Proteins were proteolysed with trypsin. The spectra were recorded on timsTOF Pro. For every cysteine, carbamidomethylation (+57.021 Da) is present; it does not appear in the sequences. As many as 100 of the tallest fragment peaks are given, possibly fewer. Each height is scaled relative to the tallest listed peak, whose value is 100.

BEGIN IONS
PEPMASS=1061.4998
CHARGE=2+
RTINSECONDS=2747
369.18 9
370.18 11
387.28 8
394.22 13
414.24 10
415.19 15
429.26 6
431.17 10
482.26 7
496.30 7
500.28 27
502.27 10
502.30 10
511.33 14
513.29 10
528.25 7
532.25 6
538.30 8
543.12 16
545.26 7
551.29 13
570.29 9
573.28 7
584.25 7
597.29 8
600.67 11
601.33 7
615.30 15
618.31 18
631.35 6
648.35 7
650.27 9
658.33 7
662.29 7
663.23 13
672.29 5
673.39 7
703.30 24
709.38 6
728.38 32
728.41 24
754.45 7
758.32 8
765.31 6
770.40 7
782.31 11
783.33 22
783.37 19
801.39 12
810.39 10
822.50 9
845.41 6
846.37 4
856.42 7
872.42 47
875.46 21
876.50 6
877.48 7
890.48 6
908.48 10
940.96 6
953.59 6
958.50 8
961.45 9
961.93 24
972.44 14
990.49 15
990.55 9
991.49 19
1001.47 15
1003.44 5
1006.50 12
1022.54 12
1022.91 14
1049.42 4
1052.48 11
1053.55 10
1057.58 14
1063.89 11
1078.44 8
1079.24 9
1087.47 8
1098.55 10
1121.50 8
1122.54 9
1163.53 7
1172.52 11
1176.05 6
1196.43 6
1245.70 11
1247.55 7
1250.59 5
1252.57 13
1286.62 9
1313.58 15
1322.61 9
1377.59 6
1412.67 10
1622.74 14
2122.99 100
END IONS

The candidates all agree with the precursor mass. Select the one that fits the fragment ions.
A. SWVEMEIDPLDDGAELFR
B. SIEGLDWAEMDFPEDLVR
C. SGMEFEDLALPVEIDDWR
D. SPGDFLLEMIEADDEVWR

B, peptide SIEGLDWAEMDFPEDLVR.

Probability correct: 99%
Annotated peaks:
369.18,b4-H2O
387.28,y3
415.19,internal EGLD
482.26,b5-H2O
500.28,b5
502.30,y4
597.29,b6-H2O
615.30,b6
631.35,y5
728.38,y6
783.37,b7-H2O
801.39,b7
872.42,b8
875.46,y7
961.45,y16++
990.49,y8
1001.47,b9
1052.48,precursor-H2O++
1247.55,b11
1250.59,y10
1622.74,y13